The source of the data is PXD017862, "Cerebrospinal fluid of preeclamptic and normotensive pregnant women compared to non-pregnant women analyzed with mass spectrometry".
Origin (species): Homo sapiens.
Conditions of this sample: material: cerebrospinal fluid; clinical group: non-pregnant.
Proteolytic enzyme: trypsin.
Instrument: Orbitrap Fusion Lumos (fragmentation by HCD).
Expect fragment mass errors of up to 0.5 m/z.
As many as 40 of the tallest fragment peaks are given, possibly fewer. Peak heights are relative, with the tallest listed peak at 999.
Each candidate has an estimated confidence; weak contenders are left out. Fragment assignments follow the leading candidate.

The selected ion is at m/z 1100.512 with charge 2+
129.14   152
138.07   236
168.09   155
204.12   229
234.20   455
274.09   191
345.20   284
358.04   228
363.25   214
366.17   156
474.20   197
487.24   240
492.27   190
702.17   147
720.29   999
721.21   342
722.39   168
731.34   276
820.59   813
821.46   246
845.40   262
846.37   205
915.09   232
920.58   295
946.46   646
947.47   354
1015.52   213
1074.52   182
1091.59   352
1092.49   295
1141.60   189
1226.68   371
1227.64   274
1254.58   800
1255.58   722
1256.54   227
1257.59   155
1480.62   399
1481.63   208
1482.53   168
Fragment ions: y2 (234.20), y3 (363.25), y4 (492.27), y6 (720.29), y8 (946.46), y15^2+ (820.59), b3 (274.09), b4 (345.20), b9 (845.40), b12 (1141.60), b13 (1254.58), b15 (1480.62), y1-H2O (129.14), y4-H2O (474.20), a13 (1226.68), parent-H2O^2+ (1091.59), y6 iso1 (721.21), y8 iso1 (947.47), b13 iso1 (1255.58), b15 iso1 (1481.63)
Candidates:
#1 SGEATDGARPQALPEPMQ(deam)ESK 98%
Modified residues: deamidation on Q18
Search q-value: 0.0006